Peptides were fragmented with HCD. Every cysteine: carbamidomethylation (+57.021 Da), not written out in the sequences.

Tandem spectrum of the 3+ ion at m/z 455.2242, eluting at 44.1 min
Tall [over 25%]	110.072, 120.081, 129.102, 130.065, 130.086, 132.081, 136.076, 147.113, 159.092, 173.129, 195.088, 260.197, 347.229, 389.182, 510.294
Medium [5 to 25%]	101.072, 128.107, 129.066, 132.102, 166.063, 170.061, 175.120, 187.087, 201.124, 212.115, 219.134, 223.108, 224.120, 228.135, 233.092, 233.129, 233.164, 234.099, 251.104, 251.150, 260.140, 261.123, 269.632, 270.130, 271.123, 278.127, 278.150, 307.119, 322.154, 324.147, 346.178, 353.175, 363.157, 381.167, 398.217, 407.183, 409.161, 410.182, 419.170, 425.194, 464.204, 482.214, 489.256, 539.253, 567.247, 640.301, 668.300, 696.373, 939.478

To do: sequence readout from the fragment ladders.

Neutral mass 1362.651 Da (precursor m/z 455.2242, 3+).

y ladder as read from the C-terminus, with water plus a proton (19.018) as the base:
y1 147.113: +128.095 = K
y2 260.197: +113.084 = L/I
y3 347.229: +87.032 = S
y4 510.294: +163.065 = Y
y5 696.373: +186.079 = W
y7 939.478: +243.105 = tentatively D + K, or D + Q, or E + N, or G + W, order unknown
From the final y ion to the full peptide (MH+): 424.18 = an open gap

Here is the b series, read from the N-terminus and starting from a proton (1.007):
b? 425.194: +424.187 = an open gap
b? 482.214: +57.020 = G
b? 668.300: +186.086 = W

From these steps alone: [gap 424.187]GWWYSLK. Leu and Ile weigh the same, so both are written L.

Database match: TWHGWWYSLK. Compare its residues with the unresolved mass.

424.187 Da is TWH, whose residues add up to 424.186.
The peptide's calculated mass is 1362.651 Da.

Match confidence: 99%
Assigned peaks: 110.07 [Imm-H], 129.10 [y1-H2O], 130.09 [y1-NH3], 136.08 [Imm-Y], 147.11 [y1], 159.09 [Imm-W], 173.13 [internal SL-CO], 195.09 [internal HG], 201.12 [internal SL], 223.11 [internal YS-CO], 233.09 [internal YS-H2O], 251.10 [internal YS], 260.14 [a2], 260.20 [y2], 324.15 [internal WH], 347.23 [y3], 381.17 [internal WHG], 407.18 [b3-H2O], 425.19 [b3], 464.20 [b4-H2O], 482.21 [b4], 510.29 [y4], 567.25 [internal WHGW], 640.30 [a5], 668.30 [b5], 696.37 [y5], 939.48 [y7]